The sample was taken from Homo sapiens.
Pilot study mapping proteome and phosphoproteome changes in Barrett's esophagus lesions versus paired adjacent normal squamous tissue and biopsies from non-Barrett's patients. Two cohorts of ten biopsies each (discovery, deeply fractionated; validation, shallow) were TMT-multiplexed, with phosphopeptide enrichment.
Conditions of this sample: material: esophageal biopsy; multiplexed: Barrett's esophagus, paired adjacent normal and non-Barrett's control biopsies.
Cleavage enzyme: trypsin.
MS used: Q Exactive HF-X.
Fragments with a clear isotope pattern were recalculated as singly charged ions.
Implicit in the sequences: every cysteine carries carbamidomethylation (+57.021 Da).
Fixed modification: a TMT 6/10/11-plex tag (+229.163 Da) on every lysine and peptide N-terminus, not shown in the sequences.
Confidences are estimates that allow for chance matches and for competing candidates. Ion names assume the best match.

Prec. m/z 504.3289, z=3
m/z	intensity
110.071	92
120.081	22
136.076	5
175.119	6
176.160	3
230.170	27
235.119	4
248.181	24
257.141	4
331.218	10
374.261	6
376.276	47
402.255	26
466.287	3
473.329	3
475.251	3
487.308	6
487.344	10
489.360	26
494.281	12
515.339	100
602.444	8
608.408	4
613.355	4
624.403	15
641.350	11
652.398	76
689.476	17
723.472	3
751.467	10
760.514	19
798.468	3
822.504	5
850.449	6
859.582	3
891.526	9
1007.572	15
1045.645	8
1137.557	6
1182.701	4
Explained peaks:
immonium H 110.071
cleaved tag 230.170
b1 331.218
a2 374.261
y1 376.276
b2 402.255
a3 487.344
y2 489.360
b3 515.339
y3 602.444
a4 624.403
b4 652.398
y4 689.476
a5 723.472
b5 751.467
y5 760.514
b6 822.504
y6 859.582
b7-H2O 891.526
Proposed peptides:
#1 TALHVASLIK (confidence 99%)
Mods: only the fixed ones
Chemical formula: C64[13C]8H125N15[15N]2O17
Monoisotopic mass: 1509.9648 Da
Error: +0.0 ppm
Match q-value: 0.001
Protein match: Aldehyde dehydrogenase 1A1 (ALDH1A1, P00352)
Protein positions: 201-210
Order not shown by the fragments: none